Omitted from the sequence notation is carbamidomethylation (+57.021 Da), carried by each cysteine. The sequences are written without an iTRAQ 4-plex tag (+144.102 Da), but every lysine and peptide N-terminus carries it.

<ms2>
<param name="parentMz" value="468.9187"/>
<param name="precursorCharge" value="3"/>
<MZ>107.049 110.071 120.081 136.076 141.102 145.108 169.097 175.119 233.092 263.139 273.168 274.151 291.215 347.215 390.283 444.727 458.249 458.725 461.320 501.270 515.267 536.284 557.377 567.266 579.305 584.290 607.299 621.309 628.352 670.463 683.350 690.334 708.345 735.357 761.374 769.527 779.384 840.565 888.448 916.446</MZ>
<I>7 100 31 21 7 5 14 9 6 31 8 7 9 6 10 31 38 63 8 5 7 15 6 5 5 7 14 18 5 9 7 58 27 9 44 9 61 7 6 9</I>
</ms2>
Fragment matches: imm(H) (110.071), imm(F) (120.081), whole tag (145.108), y2 (263.139), b1 (274.151), b6++ (458.725), b7++ (515.267), a3 (579.305), b3 (607.299), b4-H2O (690.334), b4 (708.345), b5-H2O (761.374), b5 (779.384), a6 (888.448), b6 (916.446)
Best match: EWFTAHIIPF [firm, 99%]
Modified residues: only the fixed ones
Molecular formula: C68[13C]3H97N14[15N]O15
Precursor mass error: -1.2 ppm
Share of listed intensity explained: 63%
Bonds covered: 7 of 9
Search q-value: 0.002
Species: Mus musculus
Observed mass: 1403.734 Da
Termini: one end was not made by the enzyme

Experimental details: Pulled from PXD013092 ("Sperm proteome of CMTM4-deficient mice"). organism=Mus musculus. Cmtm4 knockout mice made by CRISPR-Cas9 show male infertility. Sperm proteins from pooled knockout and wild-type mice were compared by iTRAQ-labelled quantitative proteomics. Recorded for this sample: material: sperm; itraq mix: Cmtm4 knockout and wild type. Proteolysis: trypsin. Acquisition was done on Q Exactive.